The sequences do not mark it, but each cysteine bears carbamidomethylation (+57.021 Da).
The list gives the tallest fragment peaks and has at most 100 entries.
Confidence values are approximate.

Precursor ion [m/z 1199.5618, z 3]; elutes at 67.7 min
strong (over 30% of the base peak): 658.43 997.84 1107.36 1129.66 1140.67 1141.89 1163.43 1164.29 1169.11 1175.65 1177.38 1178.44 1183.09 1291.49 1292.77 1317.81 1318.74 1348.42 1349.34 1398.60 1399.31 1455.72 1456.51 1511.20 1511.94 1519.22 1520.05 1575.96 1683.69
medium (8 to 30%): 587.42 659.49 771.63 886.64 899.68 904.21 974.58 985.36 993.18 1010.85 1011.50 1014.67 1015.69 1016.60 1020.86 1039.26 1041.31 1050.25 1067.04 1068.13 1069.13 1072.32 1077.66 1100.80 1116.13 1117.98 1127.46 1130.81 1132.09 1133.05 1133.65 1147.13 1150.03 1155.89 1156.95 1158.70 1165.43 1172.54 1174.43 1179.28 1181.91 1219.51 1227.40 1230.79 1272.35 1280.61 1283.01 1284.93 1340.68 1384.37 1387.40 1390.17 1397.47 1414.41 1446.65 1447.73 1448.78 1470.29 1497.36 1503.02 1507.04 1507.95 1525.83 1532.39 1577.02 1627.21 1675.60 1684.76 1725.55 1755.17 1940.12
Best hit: MSDLLQDVNQQLDQTANTLESTDQDIANQIRG with a sodium ion in place of a proton (+21.982 Da); the site is not settled (prob. 0.90)
Protein's organism: Bacillus subtilis
Explained peaks: 587.42 is y5, 658.43 is y6, 771.63 is y7, 886.64 is y8, 1014.67 is y9, 1015.69 is y9 isotope, 1067.04 is b19-H2O^2, 1127.46 is b10-NH3, 1129.66 is y10, 1130.81 is y10 isotope, 1140.67 is b20^2, 1163.43 is y21^2, 1227.40 is y22^2, 1230.79 is y11, 1291.49 is y23^2, 1317.81 is y12, 1318.74 is y12 isotope, 1348.42 is y24^2, 1446.65 is y13, 1470.29 is b26^2, 1519.22 is y27^2, 1575.96 is y28^2, 1627.21 is b29^2, 1683.69 is b30^2

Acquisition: This sample is of Bacillus subtilis subsp. subtilis str. 168 origin. Sample details: strain: 168 trp+; material: cells (intracellular proteins); extract: Lys-C digest; method: LTQ Orbitrap Elite, CID. Fragmentation was carried out by CID. Fragment tolerance: 0.5 m/z.